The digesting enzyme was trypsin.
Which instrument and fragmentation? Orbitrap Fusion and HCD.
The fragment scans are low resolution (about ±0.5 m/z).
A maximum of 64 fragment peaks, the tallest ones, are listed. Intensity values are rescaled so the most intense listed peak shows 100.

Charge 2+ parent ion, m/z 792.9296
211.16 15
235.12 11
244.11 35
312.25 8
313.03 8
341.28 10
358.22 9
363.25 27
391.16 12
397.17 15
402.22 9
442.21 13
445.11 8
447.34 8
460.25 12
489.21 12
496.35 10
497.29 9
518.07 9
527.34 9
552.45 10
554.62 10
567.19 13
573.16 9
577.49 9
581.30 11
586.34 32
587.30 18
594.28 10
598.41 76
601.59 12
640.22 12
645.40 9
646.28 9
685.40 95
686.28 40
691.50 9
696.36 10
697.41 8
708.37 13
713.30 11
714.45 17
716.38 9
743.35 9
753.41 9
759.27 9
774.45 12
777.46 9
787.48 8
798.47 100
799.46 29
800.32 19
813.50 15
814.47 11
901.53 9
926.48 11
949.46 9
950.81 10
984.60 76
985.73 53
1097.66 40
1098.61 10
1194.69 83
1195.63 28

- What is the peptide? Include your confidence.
  AGDFPLWLSPVQVR (prob. 99%)

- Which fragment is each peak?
  402.22 (y3+), 598.41 (y5+), 685.40 (y6+), 798.47 (y7+), 984.60 (y8+), 1097.66 (y9+), 1194.69 (y10+), 244.11 (b3+), 391.16 (b4+), 787.48 (b7+), 363.25 (a4+), 460.25 (a5+), 686.28 (y6+ 13C), 799.46 (y7+ 13C), 985.73 (y8+ 13C), 1098.61 (y9+ 13C), 1195.63 (y10+ 13C)

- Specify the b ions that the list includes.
  b3, b4 and b7.

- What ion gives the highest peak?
  m/z 798.47 is identified as y7+, representing the last 7 residues (LSPVQVR), charge 1+.